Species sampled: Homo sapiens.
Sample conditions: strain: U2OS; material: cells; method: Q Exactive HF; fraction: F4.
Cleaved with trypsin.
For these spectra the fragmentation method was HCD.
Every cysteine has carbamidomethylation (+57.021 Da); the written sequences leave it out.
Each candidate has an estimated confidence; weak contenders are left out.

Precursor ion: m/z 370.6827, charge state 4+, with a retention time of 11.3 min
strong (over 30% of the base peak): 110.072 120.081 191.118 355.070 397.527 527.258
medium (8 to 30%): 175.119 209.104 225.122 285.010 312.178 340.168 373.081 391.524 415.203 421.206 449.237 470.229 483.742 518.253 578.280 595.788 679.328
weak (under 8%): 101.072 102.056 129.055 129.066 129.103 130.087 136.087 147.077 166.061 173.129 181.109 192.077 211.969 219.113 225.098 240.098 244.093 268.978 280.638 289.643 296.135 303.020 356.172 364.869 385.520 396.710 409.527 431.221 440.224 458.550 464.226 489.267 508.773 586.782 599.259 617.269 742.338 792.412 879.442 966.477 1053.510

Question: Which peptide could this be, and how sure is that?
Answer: AFAHSSSLTEHHR [very high, 99%]

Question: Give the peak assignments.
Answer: 102.056 Imm-E | 110.072 Imm-H | 120.081 Imm-F | 175.119 y1 | 181.109 int AH-CO | 191.118 a2 | 209.104 int AH | 219.113 b2 | 225.098 int HS | 225.122 y3^2+ | 280.638 y4-H2O^2+ | 289.643 y4^2+ | 296.135 int AHS | 312.178 y2 | 340.168 y5^2+ | 356.172 int FAH | 396.710 y6^2+ | 397.527 y10^3+ | 421.206 y11^3+ | 431.221 y7-H2O^2+ | 440.224 y7^2+ | 449.237 y3 | 470.229 y12^3+ | 483.742 y8^2+ | 518.253 y9-H2O^2+ | 527.258 y9^2+ | 578.280 y4 | 586.782 y10-H2O^2+ | 595.788 y10^2+ | 679.328 y5 | 792.412 y6 | 879.442 y7 | 966.477 y8 | 1053.510 y9